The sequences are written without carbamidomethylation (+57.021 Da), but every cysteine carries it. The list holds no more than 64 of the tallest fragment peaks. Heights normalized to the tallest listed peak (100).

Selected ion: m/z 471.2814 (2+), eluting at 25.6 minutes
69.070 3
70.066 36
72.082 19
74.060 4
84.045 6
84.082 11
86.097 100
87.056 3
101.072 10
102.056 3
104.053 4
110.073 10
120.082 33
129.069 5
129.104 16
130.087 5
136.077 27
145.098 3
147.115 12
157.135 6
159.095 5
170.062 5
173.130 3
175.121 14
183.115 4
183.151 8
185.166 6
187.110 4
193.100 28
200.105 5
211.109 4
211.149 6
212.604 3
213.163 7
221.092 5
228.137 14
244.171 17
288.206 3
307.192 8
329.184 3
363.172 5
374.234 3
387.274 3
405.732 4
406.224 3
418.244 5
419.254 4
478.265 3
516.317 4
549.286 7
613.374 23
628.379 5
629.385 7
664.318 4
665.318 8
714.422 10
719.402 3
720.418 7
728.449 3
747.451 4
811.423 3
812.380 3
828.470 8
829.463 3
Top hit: INTPEVLR
Certainty: 99%
Mods: none
Elemental formula: C41H72N12O13
Monoisotopic mass: 940.5342 Da
Bond coverage: 7 of 7
Protein's organism: Homo sapiens
Measured neutral mass: 940.548 Da
Residues the ladder does not order: none
What each peak is: [(86.097, "L/I immonium"), (70.066, "P immonium"), (613.374, "y5"), (72.082, "V immonium"), (175.121, "y1"), (228.137, "b2"), (714.422, "y6"), (828.470, "y7"), (307.192, "y5^2+"), (213.163, "internal VL"), (84.045, "E-18 immonium"), (185.166, "internal VL-28"), (405.732, "y7-18^2+"), (516.317, "y4"), (211.109, "b2-17"), (74.060, "T immonium"), (288.206, "y2"), (406.224, "y7-17^2+"), (87.056, "N immonium"), (329.184, "b3"), (387.274, "y3"), (102.056, "E immonium")]

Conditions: Sampled organism(s): Homo sapiens. Experimental condition: strain: HK-2; material: cells. The proteins had been digested by trypsin. Instrument = Q Exactive; fragmentation = HCD.